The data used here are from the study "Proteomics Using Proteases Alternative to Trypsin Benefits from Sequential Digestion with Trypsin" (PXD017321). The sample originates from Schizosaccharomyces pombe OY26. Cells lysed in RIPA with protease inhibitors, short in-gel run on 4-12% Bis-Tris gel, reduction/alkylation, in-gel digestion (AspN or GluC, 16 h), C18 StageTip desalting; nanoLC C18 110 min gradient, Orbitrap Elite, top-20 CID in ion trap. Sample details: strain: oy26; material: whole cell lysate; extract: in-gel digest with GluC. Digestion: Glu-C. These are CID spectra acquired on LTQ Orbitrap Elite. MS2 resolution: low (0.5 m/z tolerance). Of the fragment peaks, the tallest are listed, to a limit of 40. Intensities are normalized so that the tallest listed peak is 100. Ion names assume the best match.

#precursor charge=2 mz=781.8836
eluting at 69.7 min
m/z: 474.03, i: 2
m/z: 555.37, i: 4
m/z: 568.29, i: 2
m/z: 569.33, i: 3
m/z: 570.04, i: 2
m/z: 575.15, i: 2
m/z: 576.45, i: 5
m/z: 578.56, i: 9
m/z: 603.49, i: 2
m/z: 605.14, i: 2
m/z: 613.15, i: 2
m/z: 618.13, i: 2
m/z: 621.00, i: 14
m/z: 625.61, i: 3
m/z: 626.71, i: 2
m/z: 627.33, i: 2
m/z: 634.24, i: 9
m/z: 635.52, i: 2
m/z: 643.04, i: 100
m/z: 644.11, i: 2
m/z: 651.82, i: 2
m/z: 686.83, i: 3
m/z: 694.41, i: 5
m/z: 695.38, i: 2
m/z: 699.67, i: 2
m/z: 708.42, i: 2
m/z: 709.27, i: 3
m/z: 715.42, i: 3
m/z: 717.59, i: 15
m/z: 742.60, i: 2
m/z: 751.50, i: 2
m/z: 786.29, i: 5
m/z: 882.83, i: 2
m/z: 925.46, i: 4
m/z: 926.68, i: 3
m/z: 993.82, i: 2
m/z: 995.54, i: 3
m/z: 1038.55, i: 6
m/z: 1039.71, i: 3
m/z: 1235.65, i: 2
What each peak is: 568.29: y4, 715.42: y5, 786.29: y6, 643.04: y10++, 621.00: b5, 995.54: b8, 925.46: y7-NH3, 1038.55: y8-NH3, 634.24: y10-H2O++ or y10-NH3++, 1039.71: y8-NH3 M+1
Top candidate: YDTQLRAFRTYE 99%
Theoretical neutral mass: 1561.7525 Da; Matched intensity: 61%; Bond coverage: 5 of 11; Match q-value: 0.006; Protein match: Uncharacterized protein C458.02c (SPAC458.02c, Q9P3W6); Neutral mass: 1561.753 Da; Residues the ladder does not order: Y1-D2, T3-L5, R9-E12